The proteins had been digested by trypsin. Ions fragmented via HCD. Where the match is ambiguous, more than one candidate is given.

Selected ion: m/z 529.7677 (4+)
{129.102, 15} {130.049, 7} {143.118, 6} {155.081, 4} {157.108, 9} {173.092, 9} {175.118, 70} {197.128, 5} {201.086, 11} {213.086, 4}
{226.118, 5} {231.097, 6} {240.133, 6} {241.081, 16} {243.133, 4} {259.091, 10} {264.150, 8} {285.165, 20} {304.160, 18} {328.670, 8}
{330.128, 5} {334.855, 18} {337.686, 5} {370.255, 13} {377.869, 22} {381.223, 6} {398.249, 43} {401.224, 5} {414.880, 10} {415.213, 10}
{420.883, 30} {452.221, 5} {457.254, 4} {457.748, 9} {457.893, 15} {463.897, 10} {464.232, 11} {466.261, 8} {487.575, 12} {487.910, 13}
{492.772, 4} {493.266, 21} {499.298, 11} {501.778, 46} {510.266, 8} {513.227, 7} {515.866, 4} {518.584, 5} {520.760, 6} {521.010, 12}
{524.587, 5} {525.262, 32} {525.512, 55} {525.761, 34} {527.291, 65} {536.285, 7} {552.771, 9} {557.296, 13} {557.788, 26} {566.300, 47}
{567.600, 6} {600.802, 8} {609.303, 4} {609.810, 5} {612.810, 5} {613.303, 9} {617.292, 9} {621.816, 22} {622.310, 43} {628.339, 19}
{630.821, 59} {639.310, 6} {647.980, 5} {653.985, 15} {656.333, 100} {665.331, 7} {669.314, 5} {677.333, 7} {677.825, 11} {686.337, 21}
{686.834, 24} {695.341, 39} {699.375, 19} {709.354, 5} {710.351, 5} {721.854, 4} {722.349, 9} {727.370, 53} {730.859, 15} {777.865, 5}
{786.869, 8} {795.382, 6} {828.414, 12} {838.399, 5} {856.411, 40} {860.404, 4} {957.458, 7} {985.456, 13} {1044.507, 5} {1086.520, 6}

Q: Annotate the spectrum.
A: 175.12 (y1), 337.69 (y6^2), 466.26 (y8^2), 501.78 (y9^2), 334.86 (y9^3), 566.30 (y10^2), 377.87 (y10^3), 630.82 (y11^2), 420.88 (y11^3), 695.34 (y12^2), 463.90 (y12^3), 730.86 (y13^2), 487.58 (y13^3), 795.38 (y14^2), 653.99 (y17^3), 285.17 (b2), 398.25 (b3), 527.29 (b4), 264.15 (b4^2), 656.33 (b5), 328.67 (b5^2), 727.37 (b6), 856.41 (b7), 985.46 (b8), 647.98 (b17^3), 157.11 (y1-H2O), 401.22 (y3-NH3), 457.25 (y8-H2O^2), 457.75 (y8-NH3^2), 492.77 (y9-H2O^2), 493.27 (y9-NH3^2), 557.30 (y10-H2O^2), 557.79 (y10-NH3^2), 621.82 (y11-H2O^2), 622.31 (y11-NH3^2), 686.34 (y12-H2O^2), 686.83 (y12-NH3^2), 722.35 (y13-NH3^2), 786.87 (y14-NH3^2), 381.22 (b3-NH3), 510.27 (b4-NH3), 639.31 (b5-NH3), 709.35 (b6-H2O), 838.40 (b7-H2O), 370.26 (a3), 499.30 (a4), 628.34 (a5), 699.38 (a6), 828.41 (a7), 957.46 (a8), 525.26 (precursor-H2O^4), 525.51 (precursor-NH3^4), 155.08 (internal-AT-H2O), 173.09 (internal-AT), 201.09 (internal-EA), 231.10 (internal-EE-CO), 241.08 (internal-EE-H2O), 243.13 (internal-LE), 259.09 (internal-EE), 330.13 (internal-EEA), 464.23 (y12^3+i), 487.91 (y13^3+i), 525.76 (precursor-NH3^4+i)

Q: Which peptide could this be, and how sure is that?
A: RQLEEAEEEATRANASRR
Posterior probability: 0.99

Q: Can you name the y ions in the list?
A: y1, y6, y8, y9, y10, y11, y12, y13, y14 and y17.

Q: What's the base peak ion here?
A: The signal at m/z 656.333 corresponds to b5, namely the first 5 residues (RQLEE), charge 1+.

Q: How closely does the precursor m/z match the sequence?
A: m/z (calc) = 529.7677; error = 0.0 ppm.

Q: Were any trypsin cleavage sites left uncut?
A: 3; cleavage was missed after R1, R12 and R17.